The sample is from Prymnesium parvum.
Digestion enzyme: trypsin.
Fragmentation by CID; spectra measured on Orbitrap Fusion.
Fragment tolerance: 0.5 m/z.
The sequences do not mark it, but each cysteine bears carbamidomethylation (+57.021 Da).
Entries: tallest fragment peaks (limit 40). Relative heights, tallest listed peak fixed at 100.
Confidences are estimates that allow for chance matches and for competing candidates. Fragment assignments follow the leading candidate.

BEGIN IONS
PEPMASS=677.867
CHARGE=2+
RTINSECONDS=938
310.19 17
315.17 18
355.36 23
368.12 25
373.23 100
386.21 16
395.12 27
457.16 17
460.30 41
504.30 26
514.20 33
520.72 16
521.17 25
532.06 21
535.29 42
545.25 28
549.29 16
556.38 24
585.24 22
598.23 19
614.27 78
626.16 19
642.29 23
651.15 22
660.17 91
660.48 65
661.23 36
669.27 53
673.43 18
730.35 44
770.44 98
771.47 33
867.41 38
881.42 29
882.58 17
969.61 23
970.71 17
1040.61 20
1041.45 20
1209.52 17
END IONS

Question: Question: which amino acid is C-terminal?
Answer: K, lysine.

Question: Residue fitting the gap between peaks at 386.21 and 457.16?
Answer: For a gap of 70.95, the match is alanine (A), with residue mass 71.04.

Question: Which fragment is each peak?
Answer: 545.25: y5 | 673.43: y6 +K | 770.44: y7 +P | 969.61: y9 +AQ | 1040.61: y10 +A | 521.17: y10^2+ | 556.38: y11^2+ +A | 315.17: b4 | 386.21: b5 +A | 457.16: b6 +A | 585.24: b7 +Q | 881.42: y8-NH3 | 368.12: b5-H2O | 669.27: parent-H2O^2+ | 771.47: y7 iso1 | 882.58: y8-NH3 iso1 | 970.71: y9 iso1

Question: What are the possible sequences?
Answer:
  TAAAAAQPKPSVDK (0.99)

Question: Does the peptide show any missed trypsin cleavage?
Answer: Zero.